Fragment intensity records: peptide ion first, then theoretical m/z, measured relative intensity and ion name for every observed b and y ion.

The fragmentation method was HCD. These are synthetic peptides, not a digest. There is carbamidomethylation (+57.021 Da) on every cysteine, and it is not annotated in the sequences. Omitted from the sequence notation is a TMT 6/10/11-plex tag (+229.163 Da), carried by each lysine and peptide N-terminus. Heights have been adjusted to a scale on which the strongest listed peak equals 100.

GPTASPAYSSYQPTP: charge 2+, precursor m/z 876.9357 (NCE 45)
116.071(41) <y1>
217.118(25) <y2>
287.192(24) <b1>
314.171(9) <y3>
384.244(4) <b2>
485.292(35) <b3>
556.329(74) <b4>
643.361(100) <b5>
740.414(6) <b6>
811.451(63) <b7>
974.514(13) <b8>
1061.547(6) <b9>
1148.578(4) <b10>

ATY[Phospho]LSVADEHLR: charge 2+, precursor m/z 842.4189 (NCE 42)
175.119(97) <y1>
288.203(17) <y2>
301.207(58) <b1>
402.255(33) <b2>
425.262(49) <y3>
554.305(100) <y4>
645.285(20) <b3>
740.369(18) <y6>
758.369(20) <b4>
839.437(10) <y7>
845.401(19) <b5>
926.469(22) <y8>
1039.553(10) <y9>
1130.533(19) <b8>
1259.576(7) <b9>

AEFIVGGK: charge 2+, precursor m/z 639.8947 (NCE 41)
301.207(36) <b1>
376.276(17) <y1>
430.250(79) <b2>
433.297(19) <y2>
490.319(79) <y3>
577.318(100) <b3>
589.387(62) <y4>
690.402(69) <b4>
702.471(19) <y5>
789.471(29) <b5>
846.492(11) <b6>
849.540(20) <y6>
903.514(7) <b7>
978.582(14) <y7>

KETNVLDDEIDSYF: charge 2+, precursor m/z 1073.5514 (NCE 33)
166.086(2) <y1>
329.150(8) <y2>
587.428(5) <b1>
629.874(57) <b7++>
687.387(84) <b8++>
716.471(4) <b2>
751.909(100) <b9++>
808.451(23) <b10++>
817.518(2) <b3>
865.964(76) <b11++>
909.480(24) <b12++>
931.561(7) <b4>
991.012(3) <b13++>
1030.630(7) <b5>
1143.714(5) <b6>
1258.741(4) <b7>
1373.768(4) <b8>
1502.810(4) <b9>

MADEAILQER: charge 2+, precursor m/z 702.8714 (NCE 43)
175.119(100) <y1>
304.162(14) <y2>
361.211(37) <b1>
432.248(13) <b2>
545.304(14) <y4>
547.275(57) <b3>
658.388(5) <y5>
676.317(61) <b4>
729.425(20) <y6>
747.354(85) <b5>
858.468(34) <y7>
860.439(29) <b6>
973.523(10) <b7>
1044.532(11) <y9>
1101.581(1) <b8>

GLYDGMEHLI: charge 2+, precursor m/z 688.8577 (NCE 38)
245.186(5) <y2>
287.192(4) <b1>
382.245(10) <y3>
400.276(10) <b2>
563.339(8) <b3>
566.768(50) <b8++>
623.310(4) <b9++>
678.366(35) <b4>
699.349(1) <y6>
735.387(37) <b5>
866.428(42) <b6>
995.471(100) <b7>
1132.529(2) <b8>

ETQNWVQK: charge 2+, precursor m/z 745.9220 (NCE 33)
359.213(48) <b1>
376.276(100) <y1>
460.260(24) <b2>
504.334(56) <y2>
588.319(31) <b3>
603.403(41) <y3>
702.362(44) <b4>
789.482(20) <y4>
888.441(31) <b5>
903.525(20) <y5>
987.510(27) <b6>
1115.568(21) <b7>
1132.631(16) <y7>

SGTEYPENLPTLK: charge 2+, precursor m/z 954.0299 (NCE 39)
317.202(25) <b1>
374.224(15) <b2>
376.276(84) <y1>
475.271(24) <b3>
489.360(27) <y2>
590.407(7) <y3>
604.314(98) <b4>
687.460(100) <y4>
767.377(56) <b5>
800.544(12) <y5>
864.430(3) <b6>
914.587(7) <y6>
993.473(13) <b7>
1043.630(2) <y7>
1107.516(28) <b8>
1140.683(20) <y8>
1220.600(15) <b9>
1303.746(3) <y9>

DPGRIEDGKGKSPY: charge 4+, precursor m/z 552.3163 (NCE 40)
182.081(2) <y1>
279.134(8) <y2>
328.190(8) <b4++>
345.197(100) <b1>
366.166(1) <y3>
384.732(1) <b5++>
449.253(10) <b6++>
499.271(4) <b3>
506.767(61) <b7++>
569.355(2) <y6++>
597.866(82) <y7++>
621.356(61) <y13+++>
655.372(13) <b4>
719.901(6) <y9++>
723.424(1) <y4>
776.443(4) <y10++>
780.445(2) <y5>

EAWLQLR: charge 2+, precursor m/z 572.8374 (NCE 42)
175.119(100) <y1>
288.203(14) <y2>
358.216(2) <y5++>
359.213(44) <b1>
416.262(9) <y3>
430.250(71) <b2>
529.346(8) <y4>
616.329(83) <b3>
715.425(7) <y5>
729.413(36) <b4>
786.462(26) <y6>
857.472(15) <b5>

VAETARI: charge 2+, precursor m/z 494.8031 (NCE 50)
132.102(9) <y1>
288.203(6) <y2>
329.239(47) <b1>
359.240(7) <y3>
400.276(46) <b2>
429.256(12) <b6++>
460.288(17) <y4>
529.318(100) <b3>
589.330(6) <y5>
630.366(68) <b4>
660.367(19) <y6>
701.403(33) <b5>